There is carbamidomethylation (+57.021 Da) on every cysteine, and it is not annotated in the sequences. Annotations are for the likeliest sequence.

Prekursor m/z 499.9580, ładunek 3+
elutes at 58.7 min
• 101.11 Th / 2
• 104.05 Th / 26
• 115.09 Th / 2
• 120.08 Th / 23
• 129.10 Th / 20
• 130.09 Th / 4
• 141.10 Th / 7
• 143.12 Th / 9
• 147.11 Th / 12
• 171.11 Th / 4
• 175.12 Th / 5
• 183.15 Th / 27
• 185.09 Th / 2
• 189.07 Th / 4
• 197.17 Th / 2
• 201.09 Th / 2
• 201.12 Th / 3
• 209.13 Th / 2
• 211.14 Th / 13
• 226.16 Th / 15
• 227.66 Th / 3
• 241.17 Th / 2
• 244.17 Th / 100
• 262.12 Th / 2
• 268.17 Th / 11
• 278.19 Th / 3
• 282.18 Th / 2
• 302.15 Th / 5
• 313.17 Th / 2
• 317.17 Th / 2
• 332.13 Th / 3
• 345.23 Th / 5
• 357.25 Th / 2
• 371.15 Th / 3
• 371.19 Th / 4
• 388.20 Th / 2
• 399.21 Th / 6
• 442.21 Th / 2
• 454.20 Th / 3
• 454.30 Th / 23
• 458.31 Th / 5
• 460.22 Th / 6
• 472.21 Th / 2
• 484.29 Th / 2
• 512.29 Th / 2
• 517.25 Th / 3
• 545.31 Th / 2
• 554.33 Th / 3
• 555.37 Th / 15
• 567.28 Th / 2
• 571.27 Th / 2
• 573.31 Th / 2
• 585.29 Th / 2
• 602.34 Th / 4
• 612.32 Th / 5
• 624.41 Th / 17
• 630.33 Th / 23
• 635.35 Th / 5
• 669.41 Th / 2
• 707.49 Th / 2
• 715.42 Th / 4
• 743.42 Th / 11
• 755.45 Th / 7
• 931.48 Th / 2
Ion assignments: 101.11 = a1 | 104.05 = imm(M) | 129.10 = y1-H2O | 130.09 = y1-NH3 | 143.12 = IG-CO internal | 147.11 = y1 | 171.11 = IG internal | 189.07 = MG internal | 201.09 = AE internal | 226.16 = y2-H2O | 227.66 = y4++ | 244.17 = y2 | 268.17 = GIP internal | 302.15 = GIM internal | 313.17 = b3-H2O | 332.13 = MAE internal | 357.25 = y3 | 371.19 = AEIG internal | 399.21 = MGIP internal | 442.21 = b4-H2O | 454.30 = y4 | 460.22 = b4 | 545.31 = a5 | 573.31 = b5 | 602.34 = a6 | 612.32 = b6-H2O | 624.41 = y6 | 630.33 = b6 | 715.42 = a7 | 743.42 = b7 | 755.45 = y7 | 931.48 = b9
First choice: KMAEIGIMGIPIPK
Confidence in the match: 0.99
PTMs: none | Formula: C68H120N16O17S2 | Monoisotopic mass: 1496.8459 Da | Explained intensity: 68% | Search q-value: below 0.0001 | Observed mass: 1496.852 Da | Residues whose order the peaks leave open: K1-E4
Likely interfering peptide: IPSGETVFNPLAVR [z=3] - 175.12 = y1 | 211.14 = b2 | 345.23 = y3 | 458.31 = y4 | 555.37 = y5 | 669.41 = y6

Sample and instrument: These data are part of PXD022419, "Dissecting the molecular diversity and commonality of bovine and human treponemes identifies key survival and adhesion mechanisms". Sample details: material: cell pellet. Peptides were produced with trypsin as the protease. The instrument used was Q Exactive.